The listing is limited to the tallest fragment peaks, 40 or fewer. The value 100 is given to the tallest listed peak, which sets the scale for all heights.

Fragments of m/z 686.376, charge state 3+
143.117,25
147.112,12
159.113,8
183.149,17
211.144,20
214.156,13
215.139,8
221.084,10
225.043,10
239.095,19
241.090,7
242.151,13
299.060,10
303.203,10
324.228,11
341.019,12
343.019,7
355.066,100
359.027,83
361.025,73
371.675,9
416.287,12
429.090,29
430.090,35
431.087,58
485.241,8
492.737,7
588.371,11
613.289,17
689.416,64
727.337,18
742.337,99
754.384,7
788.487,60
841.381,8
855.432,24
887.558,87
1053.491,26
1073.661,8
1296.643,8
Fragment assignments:
m/z 742.34: b7+
m/z 887.56: y9+
m/z 689.42: y7+
m/z 788.49: y8+
m/z 1053.49: b10-H2O+
m/z 143.12: a1+
m/z 855.43: b8+
m/z 613.29: b6+
m/z 214.16: a2+
m/z 242.15: b2+
m/z 416.29: y4+
m/z 147.11: y1+
m/z 588.37: y6+
m/z 303.20: y3+
m/z 1073.66: y11+
m/z 485.24: b5+
Proposed sequence: [+57.0215]-LAGDAQELESVVVTTALGVK
Estimated probability: 0.55
Other candidates: LAGD[+57.0215]AQELESVVVTTALGVK (prob. 0.10)
Precursor neutral mass: 2056.106 Da

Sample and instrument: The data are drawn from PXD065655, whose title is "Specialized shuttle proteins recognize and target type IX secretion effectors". Species sampled: Flavobacterium johnsoniae. Conditions of this sample: strain: CJ1827 (streptomycin-resistant derivative of ATCC 17061); material: cell lysate; medium: Casitone Yeast Extract (CYE); extract: anti-GFP co-immunoprecipitation after DSSO cross-linking. Enzyme used for proteolysis: trypsin. The spectra were recorded on Q Exactive Plus. Fragments with a clear isotope pattern were recalculated as singly charged ions.